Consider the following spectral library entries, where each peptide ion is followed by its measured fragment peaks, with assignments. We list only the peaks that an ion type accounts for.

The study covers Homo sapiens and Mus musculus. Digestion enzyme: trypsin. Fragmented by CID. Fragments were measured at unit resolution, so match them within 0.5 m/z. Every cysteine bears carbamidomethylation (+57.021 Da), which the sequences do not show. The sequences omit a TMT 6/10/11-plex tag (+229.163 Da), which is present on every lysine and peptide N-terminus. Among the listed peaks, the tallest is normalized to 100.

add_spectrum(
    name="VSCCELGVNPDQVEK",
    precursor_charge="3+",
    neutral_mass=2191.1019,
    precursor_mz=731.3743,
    ms2=[(376.1, 35.5, "y1"), (472.8, 59.1, "y6++"), (505.2, 62.5, "y2"), (518.7, 20.8, "b7++"), (529.6, 42.4, "y7++"), (567.9, 52.0, "b8++"), (576.1, 14.2, "b3"), (604.5, 21.7, "y3"), (607.6, 12.9, "y9++"), (715.3, 18.8, "y4-NH3"), (844.5, 100.0, "b13++"), (865.2, 6.9, "b5"), (926.5, 6.8, "y6-H2O"), (944.4, 49.5, "y6"), (978.4, 16.2, "b6"), (1035.3, 15.8, "b7"), (1058.4, 23.2, "y7"), (1059.3, 10.6, "y7 isotope"), (1134.3, 30.1, "b8"), (1135.3, 17.3, "b8 isotope"), (1248.3, 26.6, "b9")]
)
Confidence in the match: firm, 99%

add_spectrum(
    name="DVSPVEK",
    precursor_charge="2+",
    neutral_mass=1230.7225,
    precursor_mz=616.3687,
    ms2=[(345.0, 76.7, "b1"), (376.3, 44.8, "y1"), (416.1, 26.3, "a2"), (444.2, 47.9, "b2"), (445.3, 10.2, "b2 isotope"), (487.2, 7.9, "y2-H2O"), (503.3, 9.0, "a3"), (505.2, 37.1, "y2"), (513.2, 8.3, "b3-H2O"), (531.2, 71.0, "b3"), (532.4, 12.1, "b3 isotope"), (604.2, 25.8, "y3"), (605.3, 13.4, "y3 isotope"), (607.5, 57.4, "precursor-H2O++"), (701.3, 100.0, "y4"), (702.4, 25.7, "y4 isotope"), (727.2, 14.5, "b5"), (728.3, 5.8, "b5 isotope"), (770.4, 3.9, "y5-H2O"), (788.5, 69.5, "y5"), (789.6, 15.9, "y5 isotope"), (856.4, 36.0, "b6"), (857.3, 10.8, "b6 isotope"), (887.4, 35.1, "y6")]
)
Confidence in the match: firm, 99%

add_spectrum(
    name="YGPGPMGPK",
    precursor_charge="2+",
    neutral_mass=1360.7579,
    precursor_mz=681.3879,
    ms2=[(365.1, 25.7, "a1"), (376.2, 16.8, "y1"), (393.1, 54.8, "b1"), (394.3, 7.3, "b1 isotope"), (450.1, 52.5, "b2"), (451.0, 9.9, "b2 isotope"), (473.2, 51.3, "y2"), (485.3, 11.3, "y8++"), (530.3, 58.6, "y3"), (531.4, 6.3, "y3 isotope"), (604.2, 38.3, "b4"), (605.3, 9.6, "b4 isotope"), (672.1, 34.5, "precursor-H2O++"), (758.3, 36.6, "y5"), (759.3, 7.1, "y5 isotope"), (815.4, 17.6, "y6"), (832.2, 28.4, "b6"), (833.3, 11.7, "b6 isotope"), (889.4, 26.3, "b7"), (890.4, 7.8, "b7 isotope"), (912.5, 61.9, "y7"), (969.5, 100.0, "y8"), (970.4, 28.2, "y8 isotope")]
)
Confidence in the match: firm, 99%